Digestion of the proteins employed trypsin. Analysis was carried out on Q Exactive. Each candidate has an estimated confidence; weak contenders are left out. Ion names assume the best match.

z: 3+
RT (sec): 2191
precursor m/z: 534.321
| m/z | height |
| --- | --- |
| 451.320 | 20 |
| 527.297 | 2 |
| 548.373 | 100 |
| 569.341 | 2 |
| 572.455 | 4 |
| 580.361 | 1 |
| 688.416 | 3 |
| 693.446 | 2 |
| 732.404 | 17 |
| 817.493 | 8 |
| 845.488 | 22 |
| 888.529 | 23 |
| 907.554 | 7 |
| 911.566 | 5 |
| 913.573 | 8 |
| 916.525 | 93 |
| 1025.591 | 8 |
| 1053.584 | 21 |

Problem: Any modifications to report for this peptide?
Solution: Reportable modification: yes; a TMTpro tag on K11.

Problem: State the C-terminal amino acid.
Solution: Residue: lysine (K).

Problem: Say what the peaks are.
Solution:
m/z 451.320: y1 +K[TMTpro]
m/z 548.373: y2 +P
m/z 569.341: b5
m/z 732.404: b6 +Y
m/z 845.488: b7 +I
m/z 916.525: b8 +A
m/z 1053.584: b9 +H
m/z 527.297: b9^2+
m/z 817.493: a7
m/z 888.529: a8
m/z 1025.591: a9

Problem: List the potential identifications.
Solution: LDRLAYIAHPK[TMTpro]
Match probability: 0.99